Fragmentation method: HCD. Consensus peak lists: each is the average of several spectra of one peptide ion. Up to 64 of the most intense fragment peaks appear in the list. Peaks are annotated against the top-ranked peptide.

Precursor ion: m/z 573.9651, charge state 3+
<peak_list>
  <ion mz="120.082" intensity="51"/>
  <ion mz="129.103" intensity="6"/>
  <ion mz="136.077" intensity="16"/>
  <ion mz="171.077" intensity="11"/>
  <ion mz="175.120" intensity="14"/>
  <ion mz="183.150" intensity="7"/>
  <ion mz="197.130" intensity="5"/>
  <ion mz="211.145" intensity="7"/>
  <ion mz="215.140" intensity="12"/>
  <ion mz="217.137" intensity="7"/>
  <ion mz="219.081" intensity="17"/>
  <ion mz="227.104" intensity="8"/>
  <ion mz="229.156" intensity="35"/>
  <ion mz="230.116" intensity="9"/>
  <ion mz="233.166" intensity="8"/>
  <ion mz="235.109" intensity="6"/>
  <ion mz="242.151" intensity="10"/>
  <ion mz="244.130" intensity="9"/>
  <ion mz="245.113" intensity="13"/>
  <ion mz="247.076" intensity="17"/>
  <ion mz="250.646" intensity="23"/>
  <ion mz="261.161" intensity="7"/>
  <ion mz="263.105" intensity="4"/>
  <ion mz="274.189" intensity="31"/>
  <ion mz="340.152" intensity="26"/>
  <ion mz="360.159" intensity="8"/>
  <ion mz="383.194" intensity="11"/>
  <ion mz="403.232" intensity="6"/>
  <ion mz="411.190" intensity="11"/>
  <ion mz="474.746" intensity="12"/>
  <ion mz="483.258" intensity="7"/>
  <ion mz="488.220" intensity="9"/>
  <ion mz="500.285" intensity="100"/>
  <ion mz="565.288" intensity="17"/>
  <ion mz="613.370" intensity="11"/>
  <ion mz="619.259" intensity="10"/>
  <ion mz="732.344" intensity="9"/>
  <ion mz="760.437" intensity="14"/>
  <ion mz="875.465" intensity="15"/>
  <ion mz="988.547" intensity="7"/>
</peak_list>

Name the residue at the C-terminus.
Arginine, written R.

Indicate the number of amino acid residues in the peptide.
It has 14 residues.

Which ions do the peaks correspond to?
120.08 = Imm-F, 175.12 = y1, 183.15 = internal LP-CO, 211.15 = internal LP, 219.08 = a2, 227.10 = internal PE, 233.17 = internal FL-CO, 235.11 = internal DF-CO, 242.15 = internal LQ, 247.08 = b2, 250.65 = y4(2+), 261.16 = internal FL, 263.11 = internal DF, 274.19 = y2, 360.16 = b3, 403.23 = y3, 483.26 = y4-NH3, 488.22 = b4, 500.29 = y4, 613.37 = y5, 619.26 = b5, 732.34 = b6, 760.44 = y6, 875.47 = y7, 988.55 = y8

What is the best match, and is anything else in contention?
DMLQMLLDFLPEVR (99%)